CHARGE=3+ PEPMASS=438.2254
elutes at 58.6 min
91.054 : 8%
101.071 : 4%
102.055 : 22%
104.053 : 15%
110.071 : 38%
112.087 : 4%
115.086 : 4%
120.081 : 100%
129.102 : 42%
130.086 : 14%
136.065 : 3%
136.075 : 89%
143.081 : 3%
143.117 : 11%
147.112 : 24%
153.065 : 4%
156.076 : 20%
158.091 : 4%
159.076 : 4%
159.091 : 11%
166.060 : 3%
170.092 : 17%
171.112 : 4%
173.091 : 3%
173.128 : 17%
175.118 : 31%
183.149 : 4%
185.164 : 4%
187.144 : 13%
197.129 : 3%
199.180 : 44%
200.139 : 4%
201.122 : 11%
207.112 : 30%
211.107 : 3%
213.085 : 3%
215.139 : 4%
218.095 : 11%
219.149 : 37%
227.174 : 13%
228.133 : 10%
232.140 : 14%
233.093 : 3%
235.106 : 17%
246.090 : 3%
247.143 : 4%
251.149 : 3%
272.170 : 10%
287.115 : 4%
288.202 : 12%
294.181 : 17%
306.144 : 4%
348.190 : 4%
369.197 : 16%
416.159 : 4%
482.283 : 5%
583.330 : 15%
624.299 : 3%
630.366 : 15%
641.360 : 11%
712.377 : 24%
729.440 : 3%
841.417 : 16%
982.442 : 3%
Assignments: 175.118 is y1 | 232.140 is y2 | 369.197 is y3 | 482.283 is y4 | 583.330 is y5 | 712.377 is y6 | 841.417 is y7 | 227.174 is b2 | 158.091 is y1-NH3 | 199.180 is a2 | 102.055 is imm(E) | 104.053 is imm(M) | 110.071 is imm(H) | 112.087 is imm(R-NH3)
ID: LLNMEETLHGR (prob. 0.99)
Modifications: none
Explained intensity: 29%
Cleavages seen: 8 of 10
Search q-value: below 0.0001
Protein's organism: Phaeocystis antarctica

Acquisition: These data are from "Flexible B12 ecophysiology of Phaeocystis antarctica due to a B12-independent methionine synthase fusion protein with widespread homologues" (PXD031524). The sample analysed here came from Phaeocystis antarctica. Protein cleavage by trypsin. Instrument: Q Exactive.